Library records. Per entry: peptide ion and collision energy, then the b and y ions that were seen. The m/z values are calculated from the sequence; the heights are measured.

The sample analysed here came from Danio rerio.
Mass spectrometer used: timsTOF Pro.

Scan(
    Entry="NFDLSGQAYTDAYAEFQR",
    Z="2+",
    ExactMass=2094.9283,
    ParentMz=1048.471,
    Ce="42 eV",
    msms=[(262.1186, 73, "b2"), (303.1775, 48, "y2"), (377.1456, 100, "b3"), (450.2459, 29, "y3"), (490.2296, 38, "b4"), (577.2617, 38, "b5"), (579.2885, 43, "y4"), (634.2831, 30, "b6"), (650.3256, 41, "y5"), (762.3417, 9, "b7"), (813.3890, 27, "y6"), (833.3788, 26, "b8"), (884.4261, 25, "y7"), (996.4421, 18, "b9"), (999.4531, 25, "y8"), (1100.5007, 15, "y9"), (1263.5641, 45, "y10"), (1334.6012, 29, "y11"), (1606.7133, 18, "y14")]
)

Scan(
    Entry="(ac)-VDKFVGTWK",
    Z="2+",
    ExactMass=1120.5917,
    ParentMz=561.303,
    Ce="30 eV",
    msms=[(257.1132, 12, "b2"), (333.1921, 18, "y2"), (385.2082, 14, "b3"), (434.2398, 26, "y3"), (491.2613, 100, "y4"), (532.2766, 37, "b4"), (590.3297, 58, "y5"), (631.3450, 20, "b5"), (688.3665, 13, "b6"), (737.3981, 95, "y6"), (789.4141, 18, "b7"), (865.4930, 15, "y7"), (980.5200, 37, "y8")]
)

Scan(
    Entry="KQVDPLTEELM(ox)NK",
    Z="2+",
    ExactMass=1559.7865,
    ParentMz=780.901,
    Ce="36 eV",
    msms=[(261.1557, 30, "y2"), (356.2292, 30, "b3"), (408.1911, 32, "y3"), (471.2562, 100, "b4"), (521.2752, 47, "y4"), (568.3090, 23, "b5"), (650.3178, 18, "y5"), (681.3930, 31, "b6"), (779.3604, 25, "y6"), (782.4407, 7, "b7"), (880.4081, 24, "y7"), (911.4833, 12, "b8"), (993.4921, 7, "y8"), (1040.5259, 10, "b9"), (1090.5449, 30, "y9"), (1153.6100, 8, "b10"), (1205.5718, 22, "y10"), (1304.6403, 7, "y11"), (1432.6989, 19, "y12")]
)

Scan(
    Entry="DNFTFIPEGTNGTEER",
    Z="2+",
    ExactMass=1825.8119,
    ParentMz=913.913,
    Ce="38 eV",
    msms=[(230.0771, 24, "b2"), (377.1456, 44, "b3"), (433.2041, 31, "y3"), (478.1932, 49, "b4"), (534.2518, 15, "y4"), (591.2733, 29, "y5"), (625.2617, 56, "b5"), (705.3162, 12, "y6"), (738.3457, 100, "b6"), (806.3639, 48, "y7"), (835.3985, 57, "b7"), (863.3854, 37, "y8"), (992.4279, 12, "y9"), (1089.4807, 79, "y10"), (1202.5648, 48, "y11"), (1349.6332, 44, "y12")]
)

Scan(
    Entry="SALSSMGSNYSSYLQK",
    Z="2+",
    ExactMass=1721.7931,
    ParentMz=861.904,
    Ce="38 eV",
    msms=[(272.1605, 79, "b3"), (275.1714, 60, "y2"), (359.1925, 67, "b4"), (388.2554, 100, "y3"), (446.2245, 62, "b5"), (551.3188, 29, "y4"), (577.2650, 77, "b6"), (634.2865, 48, "b7"), (638.3508, 64, "y5"), (721.3185, 24, "b8"), (725.3828, 57, "y6"), (835.3615, 48, "b9"), (888.4462, 43, "y7"), (998.4247, 10, "b10"), (1002.4891, 60, "y8"), (1085.4568, 40, "b11"), (1089.5211, 11, "y9"), (1146.5426, 37, "y10"), (1172.4888, 10, "b12"), (1277.5830, 10, "y11"), (1335.5521, 10, "b13"), (1364.6151, 14, "y12"), (1451.6471, 31, "y13")]
)

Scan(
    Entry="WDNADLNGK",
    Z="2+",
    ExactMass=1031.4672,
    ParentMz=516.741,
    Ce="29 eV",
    msms=[(204.1343, 83, "y2"), (302.1135, 17, "b2"), (318.1772, 100, "y3"), (431.2613, 76, "y4"), (487.1936, 31, "b4"), (546.2882, 47, "y5"), (617.3253, 86, "y6"), (731.3682, 34, "y7"), (846.3952, 100, "y8")]
)